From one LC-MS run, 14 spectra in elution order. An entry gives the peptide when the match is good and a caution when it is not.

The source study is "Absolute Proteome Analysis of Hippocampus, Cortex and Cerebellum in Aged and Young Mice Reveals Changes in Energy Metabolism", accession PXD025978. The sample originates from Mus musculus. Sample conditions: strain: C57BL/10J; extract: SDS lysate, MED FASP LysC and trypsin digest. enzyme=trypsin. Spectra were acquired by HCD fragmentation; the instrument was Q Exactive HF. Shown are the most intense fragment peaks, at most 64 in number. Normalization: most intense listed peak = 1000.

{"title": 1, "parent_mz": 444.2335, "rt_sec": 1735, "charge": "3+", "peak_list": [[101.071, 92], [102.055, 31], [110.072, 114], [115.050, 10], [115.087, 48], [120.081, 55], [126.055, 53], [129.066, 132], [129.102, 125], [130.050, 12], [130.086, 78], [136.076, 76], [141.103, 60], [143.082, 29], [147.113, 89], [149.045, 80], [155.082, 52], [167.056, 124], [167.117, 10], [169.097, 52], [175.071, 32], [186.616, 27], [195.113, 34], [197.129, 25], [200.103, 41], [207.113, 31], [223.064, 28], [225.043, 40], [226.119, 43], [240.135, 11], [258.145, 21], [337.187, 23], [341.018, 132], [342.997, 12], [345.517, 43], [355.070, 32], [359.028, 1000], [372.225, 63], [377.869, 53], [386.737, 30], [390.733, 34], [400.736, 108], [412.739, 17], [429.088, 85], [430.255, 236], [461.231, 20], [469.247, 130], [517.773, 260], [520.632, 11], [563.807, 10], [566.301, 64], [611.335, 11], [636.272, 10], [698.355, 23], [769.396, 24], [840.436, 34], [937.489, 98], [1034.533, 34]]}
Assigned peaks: 611.34 -> y5; 698.36 -> y6 +S; 769.40 -> y7 +A; 840.44 -> y8 +A; 937.49 -> y9 +P; 469.25 -> y9++; 1034.53 -> y10 +P; 517.77 -> y10++; 566.30 -> y11++ +P; 377.87 -> y11+++; 129.07 -> b2 +GA; 200.10 -> b3 +A; 101.07 -> a2; 240.14 -> internal AAP; 337.19 -> internal AAPP; 102.06 -> immonium E; 110.07 -> immonium H
Top hit: GAAPPPAASGHREL (firm, 99%)

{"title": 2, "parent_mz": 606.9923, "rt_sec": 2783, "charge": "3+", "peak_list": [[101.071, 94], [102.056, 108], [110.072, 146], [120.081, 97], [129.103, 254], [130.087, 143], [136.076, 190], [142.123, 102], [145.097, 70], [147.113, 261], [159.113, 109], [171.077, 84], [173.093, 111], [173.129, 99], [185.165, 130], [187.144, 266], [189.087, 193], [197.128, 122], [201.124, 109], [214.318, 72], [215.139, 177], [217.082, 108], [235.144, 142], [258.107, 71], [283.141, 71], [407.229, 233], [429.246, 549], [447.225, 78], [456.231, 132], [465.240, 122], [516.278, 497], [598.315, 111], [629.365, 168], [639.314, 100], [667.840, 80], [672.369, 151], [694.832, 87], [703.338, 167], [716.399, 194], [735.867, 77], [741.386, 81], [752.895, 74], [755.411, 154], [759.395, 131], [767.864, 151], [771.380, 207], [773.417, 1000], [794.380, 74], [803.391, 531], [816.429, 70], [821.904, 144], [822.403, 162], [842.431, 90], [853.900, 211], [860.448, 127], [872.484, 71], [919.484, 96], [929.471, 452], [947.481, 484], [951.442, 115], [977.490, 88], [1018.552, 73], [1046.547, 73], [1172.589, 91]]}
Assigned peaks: 147.11 -> y1 +K; 429.25 -> y5; 516.28 -> y6 +S; 629.37 -> y7 +I; 716.40 -> y8 +S; 773.42 -> y9 +G; 872.48 -> y10 +V; 189.09 -> b2 +ST; 672.37 -> b6; 759.40 -> b7 +S; 860.45 -> b8 +T; 947.48 -> b9 +S; 1046.55 -> b10 +V; 129.10 -> y1-H2O; 130.09 -> y1-NH3; 201.12 -> y2-NH3; 755.41 -> y9-H2O; 171.08 -> b2-H2O; 741.39 -> b7-H2O; 842.43 -> b8-H2O; 929.47 -> b9-H2O; 465.24 -> b9-H2O++; 1172.59 -> b12-H2O; 919.48 -> a9; 1018.55 -> a10; 217.08 -> internal ES; 283.14 -> internal PGGA; 102.06 -> immonium E
Top hit: STVRVESTSVGSISPGGAK (firm, 99%)

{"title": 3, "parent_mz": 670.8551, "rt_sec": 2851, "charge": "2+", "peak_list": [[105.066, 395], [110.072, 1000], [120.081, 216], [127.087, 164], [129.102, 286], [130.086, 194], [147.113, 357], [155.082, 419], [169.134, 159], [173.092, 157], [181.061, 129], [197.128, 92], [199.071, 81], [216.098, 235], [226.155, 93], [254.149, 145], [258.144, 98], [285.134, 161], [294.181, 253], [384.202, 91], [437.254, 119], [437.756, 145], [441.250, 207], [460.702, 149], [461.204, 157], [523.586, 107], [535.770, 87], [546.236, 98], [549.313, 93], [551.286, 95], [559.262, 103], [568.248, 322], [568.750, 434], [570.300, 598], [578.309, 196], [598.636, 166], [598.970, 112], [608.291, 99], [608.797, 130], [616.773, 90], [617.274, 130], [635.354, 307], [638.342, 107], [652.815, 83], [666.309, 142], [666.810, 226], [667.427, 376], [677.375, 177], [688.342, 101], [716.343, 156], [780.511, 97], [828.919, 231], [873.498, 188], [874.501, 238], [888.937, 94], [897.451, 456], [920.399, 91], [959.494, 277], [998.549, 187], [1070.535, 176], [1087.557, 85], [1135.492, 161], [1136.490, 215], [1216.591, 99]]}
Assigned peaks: 147.11 -> y1 +K; 551.29 -> y4 +FEQ; 688.34 -> y5 +H; 959.49 -> y8 +GTI; 1087.56 -> y9 +Q; 155.08 -> b2 +GP; 254.15 -> b3 +V; 129.10 -> y1-H2O; 130.09 -> y1-NH3; 258.14 -> y2-NH3; 1070.54 -> y9-NH3; 535.77 -> y9-NH3++; 635.35 -> b7-H2O; 127.09 -> a2; 226.16 -> a3; 110.07 -> immonium H; 120.08 -> immonium F
Top hit: GPVQGTIHFEQK (firm, 99%)

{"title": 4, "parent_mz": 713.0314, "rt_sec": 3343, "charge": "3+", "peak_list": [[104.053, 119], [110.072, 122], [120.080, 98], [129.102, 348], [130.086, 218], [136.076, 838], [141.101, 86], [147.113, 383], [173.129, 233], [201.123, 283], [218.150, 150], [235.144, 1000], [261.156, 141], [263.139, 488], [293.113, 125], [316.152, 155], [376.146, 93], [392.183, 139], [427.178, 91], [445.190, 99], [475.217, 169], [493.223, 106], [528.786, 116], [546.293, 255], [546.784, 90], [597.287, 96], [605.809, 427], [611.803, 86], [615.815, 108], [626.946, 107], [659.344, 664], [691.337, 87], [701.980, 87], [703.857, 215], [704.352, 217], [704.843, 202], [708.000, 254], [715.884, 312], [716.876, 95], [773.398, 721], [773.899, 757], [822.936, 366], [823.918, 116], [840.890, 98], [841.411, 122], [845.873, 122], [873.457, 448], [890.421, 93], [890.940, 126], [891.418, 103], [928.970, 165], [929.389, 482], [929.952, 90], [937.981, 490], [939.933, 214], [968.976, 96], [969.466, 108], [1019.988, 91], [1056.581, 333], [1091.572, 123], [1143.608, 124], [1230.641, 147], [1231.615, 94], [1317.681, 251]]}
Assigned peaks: 147.11 -> y1 +K; 218.15 -> y2 +A; 1056.58 -> y10; 528.79 -> y10++; 1143.61 -> y11 +S; 1230.64 -> y12 +S; 1317.68 -> y13 +S; 659.34 -> y13++; 715.88 -> y14++ +I; 773.40 -> y15++ +D; 822.94 -> y16++ +V; 873.46 -> y17++ +T; 937.98 -> y18++ +E; 263.14 -> b2 +VY; 392.18 -> b3 +E; 493.22 -> b4 +T; 129.10 -> y1-H2O; 130.09 -> y1-NH3; 201.12 -> y2-NH3; 928.97 -> y18-H2O++; 475.22 -> b4-H2O; 235.14 -> a2; 293.11 -> internal YE; 316.15 -> internal TVD; 445.19 -> internal ETVD; 136.08 -> immonium Y; 773.90 -> y15++ isotope
Top hit: VYETVDISSSPEVRANATAK (firm, 99%)

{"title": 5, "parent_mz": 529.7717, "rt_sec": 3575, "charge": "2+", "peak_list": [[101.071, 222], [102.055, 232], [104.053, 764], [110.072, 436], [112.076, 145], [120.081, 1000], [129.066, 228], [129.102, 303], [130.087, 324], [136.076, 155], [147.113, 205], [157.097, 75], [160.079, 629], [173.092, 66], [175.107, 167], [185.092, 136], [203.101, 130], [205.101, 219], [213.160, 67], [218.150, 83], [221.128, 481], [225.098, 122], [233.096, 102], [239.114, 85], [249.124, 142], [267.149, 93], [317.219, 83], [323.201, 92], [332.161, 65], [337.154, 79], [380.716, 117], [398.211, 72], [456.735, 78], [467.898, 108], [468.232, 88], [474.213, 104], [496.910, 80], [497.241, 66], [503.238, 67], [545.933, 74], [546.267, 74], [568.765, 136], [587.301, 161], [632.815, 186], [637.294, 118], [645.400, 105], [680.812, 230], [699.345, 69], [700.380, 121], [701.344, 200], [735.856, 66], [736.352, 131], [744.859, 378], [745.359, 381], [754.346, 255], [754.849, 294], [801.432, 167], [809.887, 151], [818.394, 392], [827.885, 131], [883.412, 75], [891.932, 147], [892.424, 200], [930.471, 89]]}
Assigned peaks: 147.11 -> y1 +K; 337.15 -> y3 +SC; 474.21 -> y4 +H; 587.30 -> y5 +L; 700.38 -> y6 +L; 801.43 -> y7 +T; 930.47 -> y8 +E; 129.07 -> b2 +GA; 129.10 -> y1-H2O; 130.09 -> y1-NH3; 233.10 -> y2-NH3; 456.74 -> y8-H2O++; 101.07 -> a2; 102.06 -> immonium E; 110.07 -> immonium H
Top hit: GAETLLHSCK (firm, 99%)

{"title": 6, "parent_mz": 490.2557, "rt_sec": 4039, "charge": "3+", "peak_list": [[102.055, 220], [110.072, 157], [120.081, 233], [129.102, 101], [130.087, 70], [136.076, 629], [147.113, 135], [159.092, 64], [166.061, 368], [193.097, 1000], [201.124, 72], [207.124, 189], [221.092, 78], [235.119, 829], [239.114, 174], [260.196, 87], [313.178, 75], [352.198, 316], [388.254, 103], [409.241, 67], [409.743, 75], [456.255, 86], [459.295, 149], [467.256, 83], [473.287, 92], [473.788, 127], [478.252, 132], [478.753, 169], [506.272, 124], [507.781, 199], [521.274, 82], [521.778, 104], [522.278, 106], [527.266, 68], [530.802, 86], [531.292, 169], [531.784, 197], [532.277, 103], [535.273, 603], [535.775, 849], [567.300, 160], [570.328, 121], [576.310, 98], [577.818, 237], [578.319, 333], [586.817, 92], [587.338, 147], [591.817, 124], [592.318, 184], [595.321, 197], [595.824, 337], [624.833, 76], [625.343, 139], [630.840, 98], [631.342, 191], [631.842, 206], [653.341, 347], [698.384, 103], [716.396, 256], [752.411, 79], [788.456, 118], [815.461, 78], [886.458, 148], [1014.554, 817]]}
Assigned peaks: 147.11 -> y1 +K; 788.46 -> y5; 1014.55 -> y7 +PE; 507.78 -> y7++; 576.31 -> y8++ +H; 624.83 -> y9++ +P; 221.09 -> b2 +GY; 129.10 -> y1-H2O; 130.09 -> y1-NH3; 567.30 -> y8-H2O++; 193.10 -> a2; 102.06 -> immonium E; 110.07 -> immonium H; 136.08 -> immonium Y; 159.09 -> immonium W
Top hit: GYPHPEWIWRK (firm, 99%)

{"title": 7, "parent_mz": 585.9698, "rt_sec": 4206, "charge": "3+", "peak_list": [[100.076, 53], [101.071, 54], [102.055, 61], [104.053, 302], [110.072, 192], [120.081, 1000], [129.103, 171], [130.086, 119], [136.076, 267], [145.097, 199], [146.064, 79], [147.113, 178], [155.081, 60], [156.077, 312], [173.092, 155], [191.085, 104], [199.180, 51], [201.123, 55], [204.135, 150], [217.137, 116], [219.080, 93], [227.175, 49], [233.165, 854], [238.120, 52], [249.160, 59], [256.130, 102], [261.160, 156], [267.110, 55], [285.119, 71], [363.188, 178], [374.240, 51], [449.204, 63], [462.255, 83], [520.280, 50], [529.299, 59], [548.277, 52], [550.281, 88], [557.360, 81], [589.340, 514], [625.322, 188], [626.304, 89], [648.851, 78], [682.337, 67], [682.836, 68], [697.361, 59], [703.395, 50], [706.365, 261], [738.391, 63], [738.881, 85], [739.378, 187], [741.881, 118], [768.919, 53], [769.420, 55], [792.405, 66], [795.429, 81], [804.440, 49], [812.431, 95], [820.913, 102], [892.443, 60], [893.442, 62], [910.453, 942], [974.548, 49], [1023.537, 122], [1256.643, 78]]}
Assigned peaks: 156.08 -> y1 +H; 285.12 -> y2 +E; 648.85 -> y12++; 706.37 -> y13++ +D; 741.88 -> y14++ +A; 792.41 -> y15++ +T; 173.09 -> b2 +AT; 267.11 -> y2-H2O; 697.36 -> y13-H2O++; 155.08 -> b2-H2O; 256.13 -> b3-H2O; 145.10 -> a2; 102.06 -> immonium E; 110.07 -> immonium H
Top hit: ATTADGSSILDRAVIEH (good, 90%)

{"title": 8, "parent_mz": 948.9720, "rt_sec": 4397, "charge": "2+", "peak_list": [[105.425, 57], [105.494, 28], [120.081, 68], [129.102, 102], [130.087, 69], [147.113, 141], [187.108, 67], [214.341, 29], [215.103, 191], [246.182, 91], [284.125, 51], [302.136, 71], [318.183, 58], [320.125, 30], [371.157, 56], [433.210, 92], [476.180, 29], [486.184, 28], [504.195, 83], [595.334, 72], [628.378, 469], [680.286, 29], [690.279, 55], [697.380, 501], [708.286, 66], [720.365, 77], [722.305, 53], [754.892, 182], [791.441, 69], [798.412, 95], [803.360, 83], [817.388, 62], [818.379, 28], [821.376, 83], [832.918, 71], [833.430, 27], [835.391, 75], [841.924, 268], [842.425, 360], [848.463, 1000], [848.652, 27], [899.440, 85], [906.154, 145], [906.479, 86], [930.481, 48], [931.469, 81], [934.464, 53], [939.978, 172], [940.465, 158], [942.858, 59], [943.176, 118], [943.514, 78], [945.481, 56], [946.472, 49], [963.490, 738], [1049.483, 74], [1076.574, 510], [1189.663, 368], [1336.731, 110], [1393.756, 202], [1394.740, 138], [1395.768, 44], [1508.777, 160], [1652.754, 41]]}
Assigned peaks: 147.11 -> y1 +K; 246.18 -> y2 +V; 628.38 -> y5 +PRE; 791.44 -> y6 +Y; 848.46 -> y7 +G; 963.49 -> y8 +D; 1076.57 -> y9 +I; 1189.66 -> y10 +L; 595.33 -> y10++; 1336.73 -> y11 +F; 1393.76 -> y12 +G; 697.38 -> y12++; 1508.78 -> y13 +N(deam); 754.89 -> y13++; 798.41 -> y14++ +S; 841.92 -> y15++ +S; 899.44 -> y16++ +D; 215.10 -> b2 +VD; 302.14 -> b3 +S; 504.20 -> b5 +SN(deam); 708.29 -> b7 +GF; 821.38 -> b8 +L; 1049.48 -> b10 +ID; 129.10 -> y1-H2O; 130.09 -> y1-NH3; 945.48 -> y8-H2O; 946.47 -> y8-NH3; 832.92 -> y15-H2O++; 284.13 -> b3-H2O; 371.16 -> b4-H2O; 486.18 -> b5-H2O; 690.28 -> b7-H2O; 803.36 -> b8-H2O; 817.39 -> b15-H2O++; 187.11 -> a2; 680.29 -> a7; 940.47 -> p-NH3++; 318.18 -> internal GFL; 320.13 -> internal N(deam)GF; 433.21 -> internal N(deam)GFL; 120.08 -> immonium F; 842.43 -> y15++ isotope
Top hit: VDSSN(deam)GFLIDGYPREVK (firm, 99%)

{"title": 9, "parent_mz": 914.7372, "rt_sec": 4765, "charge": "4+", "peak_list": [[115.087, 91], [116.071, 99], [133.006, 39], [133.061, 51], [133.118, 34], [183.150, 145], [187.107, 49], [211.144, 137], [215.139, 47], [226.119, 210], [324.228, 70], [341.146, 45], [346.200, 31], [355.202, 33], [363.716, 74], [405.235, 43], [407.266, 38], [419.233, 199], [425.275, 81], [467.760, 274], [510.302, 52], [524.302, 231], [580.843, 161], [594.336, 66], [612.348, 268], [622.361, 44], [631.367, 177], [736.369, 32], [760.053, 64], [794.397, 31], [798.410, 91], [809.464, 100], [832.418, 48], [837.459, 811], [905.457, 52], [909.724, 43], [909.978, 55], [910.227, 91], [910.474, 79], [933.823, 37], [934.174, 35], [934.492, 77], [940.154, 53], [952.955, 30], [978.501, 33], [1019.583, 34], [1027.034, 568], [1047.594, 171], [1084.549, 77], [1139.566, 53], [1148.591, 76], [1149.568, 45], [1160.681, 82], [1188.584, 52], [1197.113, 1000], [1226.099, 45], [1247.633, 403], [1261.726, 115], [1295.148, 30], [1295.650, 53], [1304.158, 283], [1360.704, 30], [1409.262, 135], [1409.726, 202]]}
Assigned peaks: 116.07 -> y1 +P; 187.11 -> y2 +A; 978.50 -> y18++; 1027.03 -> y19++ +P; 1084.55 -> y20++ +D; 1148.59 -> y21++ +Q; 1197.11 -> y22++ +P; 798.41 -> y22+++; 1247.63 -> y23++ +T; 1304.16 -> y24++ +L; 1360.70 -> y25++ +L; 612.35 -> b6; 355.20 -> b7++ +P; 837.46 -> b8 +Q; 419.23 -> b8++; 467.76 -> b9++ +P; 1047.59 -> b10 +L; 524.30 -> b10++; 1160.68 -> b11 +L; 580.84 -> b11++; 1261.73 -> b12 +T; 631.37 -> b12++; 1139.57 -> y21-H2O++; 1188.58 -> y22-NH3++; 1295.15 -> y24-H2O++; 1295.65 -> y24-NH3++; 594.34 -> b6-H2O; 346.20 -> b7-H2O++; 622.36 -> b12-H2O++; 809.46 -> a8; 909.72 -> p-H2O++++; 909.98 -> p-NH3++++; 183.15 -> internal PL-CO; 211.14 -> internal PL; 215.14 -> internal TL; 226.12 -> internal PQ; 324.23 -> internal PLL; 341.15 -> internal PQD; 425.28 -> internal PLLT; 910.23 -> p-NH3++++ isotope; 910.47 -> p-NH3++++ 2nd isotope
Top hit: RPGTLSPQPLLTPQDPAALSFRRNSSPQPQTQAP isolated at M+2 (good, 90%)

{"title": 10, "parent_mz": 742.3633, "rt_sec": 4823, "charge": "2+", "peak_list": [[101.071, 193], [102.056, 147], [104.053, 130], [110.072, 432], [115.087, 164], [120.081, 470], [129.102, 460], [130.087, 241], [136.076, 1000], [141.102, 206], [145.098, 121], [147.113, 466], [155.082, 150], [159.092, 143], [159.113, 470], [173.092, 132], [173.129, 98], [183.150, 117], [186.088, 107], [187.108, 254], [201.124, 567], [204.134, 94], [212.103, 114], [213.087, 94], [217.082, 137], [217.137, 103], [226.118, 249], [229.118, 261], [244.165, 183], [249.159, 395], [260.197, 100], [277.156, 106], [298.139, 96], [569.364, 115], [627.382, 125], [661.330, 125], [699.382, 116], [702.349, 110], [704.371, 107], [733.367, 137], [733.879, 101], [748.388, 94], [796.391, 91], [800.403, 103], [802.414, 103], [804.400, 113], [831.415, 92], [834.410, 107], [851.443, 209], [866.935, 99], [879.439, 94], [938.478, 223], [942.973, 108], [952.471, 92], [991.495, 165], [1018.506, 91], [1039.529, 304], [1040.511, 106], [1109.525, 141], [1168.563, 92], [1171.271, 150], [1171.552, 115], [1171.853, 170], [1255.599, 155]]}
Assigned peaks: 147.11 -> y1 +K; 260.20 -> y2 +L; 704.37 -> y6; 851.44 -> y7 +F; 938.48 -> y8 +S; 1039.53 -> y9 +T; 1168.56 -> y10 +E; 1255.60 -> y11 +S; 229.12 -> b2 +DL; 129.10 -> y1-H2O; 130.09 -> y1-NH3; 298.14 -> b3-H2O; 201.12 -> a2; 101.07 -> immonium Q; 102.06 -> immonium E; 104.05 -> immonium M; 120.08 -> immonium F
Top hit: DLSETSFQNAMLK (firm, 99%)

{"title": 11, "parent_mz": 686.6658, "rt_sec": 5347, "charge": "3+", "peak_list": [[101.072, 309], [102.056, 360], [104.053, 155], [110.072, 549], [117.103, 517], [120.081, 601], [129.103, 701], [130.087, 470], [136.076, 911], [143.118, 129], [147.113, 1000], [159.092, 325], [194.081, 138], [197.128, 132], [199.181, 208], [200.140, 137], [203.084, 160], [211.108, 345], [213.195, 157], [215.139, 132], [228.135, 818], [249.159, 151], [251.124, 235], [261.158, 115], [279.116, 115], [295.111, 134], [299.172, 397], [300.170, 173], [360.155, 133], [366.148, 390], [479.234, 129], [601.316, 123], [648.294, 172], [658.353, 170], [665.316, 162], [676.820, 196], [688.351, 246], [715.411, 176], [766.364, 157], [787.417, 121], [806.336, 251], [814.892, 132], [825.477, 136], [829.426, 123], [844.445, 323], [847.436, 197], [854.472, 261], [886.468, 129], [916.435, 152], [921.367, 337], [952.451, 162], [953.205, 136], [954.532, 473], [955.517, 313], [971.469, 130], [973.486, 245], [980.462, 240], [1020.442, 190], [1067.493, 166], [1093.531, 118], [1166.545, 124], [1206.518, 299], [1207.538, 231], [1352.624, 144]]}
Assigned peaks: 147.11 -> y1 +K; 952.45 -> y9; 1067.49 -> y10 +D; 1166.55 -> y11 +V; 1352.62 -> y12 +W; 676.82 -> y12++; 814.89 -> y14++ +YI; 228.14 -> b2 +VQ; 299.17 -> b3 +A; 129.10 -> y1-H2O; 130.09 -> y1-NH3; 211.11 -> b2-NH3; 688.35 -> b6-H2O; 973.49 -> b8-H2O; 200.14 -> a2; 366.15 -> internal AMY; 479.23 -> internal AMYI; 101.07 -> immonium Q; 102.06 -> immonium E; 104.05 -> immonium M; 136.08 -> immonium Y; 159.09 -> immonium W
Top hit: VQAMYIWVDGTGEGLRC(diox)K (speculative, 35%)

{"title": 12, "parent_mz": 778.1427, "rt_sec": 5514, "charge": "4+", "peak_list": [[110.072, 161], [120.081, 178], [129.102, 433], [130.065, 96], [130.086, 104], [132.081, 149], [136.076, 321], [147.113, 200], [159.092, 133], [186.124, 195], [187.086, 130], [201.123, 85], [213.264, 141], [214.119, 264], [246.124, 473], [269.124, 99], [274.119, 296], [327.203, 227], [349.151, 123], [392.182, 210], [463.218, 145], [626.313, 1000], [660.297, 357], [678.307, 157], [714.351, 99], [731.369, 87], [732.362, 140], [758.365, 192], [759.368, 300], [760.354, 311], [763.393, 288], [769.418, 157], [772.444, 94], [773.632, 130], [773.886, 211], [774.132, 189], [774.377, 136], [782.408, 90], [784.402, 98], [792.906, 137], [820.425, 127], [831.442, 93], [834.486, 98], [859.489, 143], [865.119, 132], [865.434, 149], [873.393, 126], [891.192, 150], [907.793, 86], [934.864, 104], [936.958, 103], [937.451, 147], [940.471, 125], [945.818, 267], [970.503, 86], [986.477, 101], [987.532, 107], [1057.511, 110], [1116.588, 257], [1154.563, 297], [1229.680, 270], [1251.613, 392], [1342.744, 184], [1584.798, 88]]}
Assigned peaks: 758.37 -> y5; 873.39 -> y6 +D; 986.48 -> y7 +I; 1057.51 -> y8 +A; 1154.56 -> y9 +P; 1251.61 -> y10 +P; 626.31 -> y10++; 907.79 -> y23+++; 945.82 -> y24+++ +N; 274.12 -> b2 +SW; 865.43 -> b15++; 784.40 -> b21+++; 246.12 -> a2; 773.63 -> p-NH3++++; 110.07 -> immonium H; 120.08 -> immonium F; 136.08 -> immonium Y; 159.09 -> immonium W; 759.37 -> y5 isotope; 773.89 -> p-NH3++++ isotope; 774.13 -> p-NH3++++ 2nd isotope; 774.38 -> p-NH3++++ 3rd isotope
Top hit: SWNETFHARLASLSEKPPAIDWAYYR isolated at M+1 (good, 90%)

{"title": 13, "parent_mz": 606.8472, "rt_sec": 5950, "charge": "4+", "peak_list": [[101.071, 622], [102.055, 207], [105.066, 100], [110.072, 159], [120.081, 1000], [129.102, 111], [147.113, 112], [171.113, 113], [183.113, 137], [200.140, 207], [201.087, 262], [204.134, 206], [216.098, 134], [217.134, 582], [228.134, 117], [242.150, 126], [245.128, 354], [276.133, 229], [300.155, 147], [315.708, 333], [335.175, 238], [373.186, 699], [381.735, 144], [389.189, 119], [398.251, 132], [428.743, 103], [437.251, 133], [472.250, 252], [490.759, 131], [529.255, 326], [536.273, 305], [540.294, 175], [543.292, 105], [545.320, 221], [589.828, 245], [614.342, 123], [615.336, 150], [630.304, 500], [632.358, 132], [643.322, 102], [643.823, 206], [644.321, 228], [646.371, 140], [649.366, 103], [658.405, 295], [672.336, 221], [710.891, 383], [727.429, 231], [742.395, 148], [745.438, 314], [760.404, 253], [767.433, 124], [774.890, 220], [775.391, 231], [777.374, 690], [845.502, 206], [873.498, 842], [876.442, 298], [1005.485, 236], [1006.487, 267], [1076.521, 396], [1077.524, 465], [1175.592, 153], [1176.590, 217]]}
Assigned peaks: 147.11 -> y1 +K; 536.27 -> y4 +PYE; 490.76 -> b9++; 540.29 -> b10++ +V; 589.83 -> b11++ +V; 646.37 -> b12++ +L; 710.89 -> b13++ +E; 767.43 -> b14++ +L; 129.10 -> y1-H2O; 101.07 -> immonium Q; 102.06 -> immonium E; 110.07 -> immonium H
Top hit: LLRNM(ox)GAHAVVLELLQIPYEK isolated at M+1 (fair, 75%) or LLRNMGAH(ox)AVVLELLQIPYEK isolated at M+1 (speculative, 10%)
Localization is not certain.

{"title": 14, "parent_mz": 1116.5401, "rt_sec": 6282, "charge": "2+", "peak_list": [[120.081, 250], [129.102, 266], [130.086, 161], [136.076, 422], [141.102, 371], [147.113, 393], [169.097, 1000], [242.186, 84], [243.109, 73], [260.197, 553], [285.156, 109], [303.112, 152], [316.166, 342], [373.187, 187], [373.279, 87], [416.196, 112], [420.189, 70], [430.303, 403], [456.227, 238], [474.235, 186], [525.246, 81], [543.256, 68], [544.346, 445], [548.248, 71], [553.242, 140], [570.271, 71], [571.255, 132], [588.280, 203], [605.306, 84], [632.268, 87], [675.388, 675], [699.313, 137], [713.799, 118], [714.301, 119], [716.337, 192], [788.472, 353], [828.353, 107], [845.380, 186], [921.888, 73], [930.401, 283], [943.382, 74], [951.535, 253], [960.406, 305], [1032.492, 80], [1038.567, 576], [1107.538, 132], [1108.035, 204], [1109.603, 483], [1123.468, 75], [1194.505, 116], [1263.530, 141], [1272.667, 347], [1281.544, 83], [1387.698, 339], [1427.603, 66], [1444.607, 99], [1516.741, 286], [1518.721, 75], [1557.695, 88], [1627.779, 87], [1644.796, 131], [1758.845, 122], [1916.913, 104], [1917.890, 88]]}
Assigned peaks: 147.11 -> y1 +K; 260.20 -> y2 +I; 373.28 -> y3 +I; 430.30 -> y4 +G; 544.35 -> y5 +N; 675.39 -> y6 +M; 788.47 -> y7 +I; 951.54 -> y8 +Y; 1038.57 -> y9 +S; 1109.60 -> y10 +A; 1272.67 -> y11 +Y; 1387.70 -> y12 +D; 1516.74 -> y13 +E; 1644.80 -> y14 +Q; 1758.85 -> y15 +N; 1916.91 -> y17 +GT; 1032.49 -> y18++ +F; 169.10 -> b2 +PA; 316.17 -> b3 +F; 373.19 -> b4 +G; 474.24 -> b5 +T; 588.28 -> b6 +N; 716.34 -> b7 +Q; 845.38 -> b8 +E; 960.41 -> b9 +D; 1123.47 -> b10 +Y; 1194.51 -> b11 +A; 1281.54 -> b12 +S; 1444.61 -> b13 +Y; 1557.70 -> b14 +I; 129.10 -> y1-H2O; 130.09 -> y1-NH3; 242.19 -> y2-H2O; 1627.78 -> y14-NH3; 456.23 -> b5-H2O; 570.27 -> b6-H2O; 571.26 -> b6-NH3; 699.31 -> b7-NH3; 828.35 -> b8-NH3; 943.38 -> b9-NH3; 1263.53 -> b12-H2O; 141.10 -> a2; 1107.54 -> p-H2O++; 243.11 -> internal NQ; 285.16 -> internal NGI; 303.11 -> internal MNG; 416.20 -> internal IMNG; 420.19 -> internal FGTN; 120.08 -> immonium F; 136.08 -> immonium Y; 1108.04 -> p-H2O++ isotope
Top hit: PAFGTNQEDYASYIMNGIIK (firm, 99%)